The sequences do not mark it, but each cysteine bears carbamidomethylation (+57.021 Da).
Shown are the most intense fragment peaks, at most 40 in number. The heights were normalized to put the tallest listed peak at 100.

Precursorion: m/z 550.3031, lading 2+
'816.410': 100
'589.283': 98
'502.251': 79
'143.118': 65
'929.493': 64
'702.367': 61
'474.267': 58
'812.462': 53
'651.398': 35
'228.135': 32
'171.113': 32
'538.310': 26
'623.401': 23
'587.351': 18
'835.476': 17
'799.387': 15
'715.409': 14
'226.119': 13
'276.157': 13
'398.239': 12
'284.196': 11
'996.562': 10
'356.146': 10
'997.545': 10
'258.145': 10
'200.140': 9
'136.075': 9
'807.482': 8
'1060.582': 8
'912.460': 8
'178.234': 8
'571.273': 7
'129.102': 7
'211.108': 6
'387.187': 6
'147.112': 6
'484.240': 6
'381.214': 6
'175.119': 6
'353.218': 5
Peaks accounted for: 147.112: y1 +K; 276.157: y2 +E; 502.251: y4 +PE; 589.283: y5 +S; 702.367: y6 +I; 816.410: y7 +N; 929.493: y8 +L; 171.113: b2 +GI; 284.196: b3 +L; 398.239: b4 +N; 129.102: y1-H2O; 258.145: y2-H2O; 387.187: y3-H2O; 484.240: y4-H2O; 571.273: y5-H2O; 799.387: y7-NH3; 912.460: y8-NH3; 381.214: b4-NH3; 143.118: a2; 200.140: int(LN-CO); 228.135: int(LN); 356.146: int(PEE)
Peptide: GILNISPEEK, high
Modified residues: none | Elemental formula: C48H82N12O17 | Theoretical neutral mass: 1098.5921 Da | Mass error: -0.4 ppm | Explained intensity: 67% | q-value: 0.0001

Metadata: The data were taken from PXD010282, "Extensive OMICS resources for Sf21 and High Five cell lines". Species listed for the study: Spodoptera frugiperda and Trichoplusia ni. Sample conditions: strain: High Five; material: cells; extract: tryptic peptides, high pH reversed-phase prefractionated; method: MaxQuant Andromeda peak list, HCD FTMS. Cleavage enzyme: trypsin. The software merged each recognised isotope cluster into one peak at charge 1.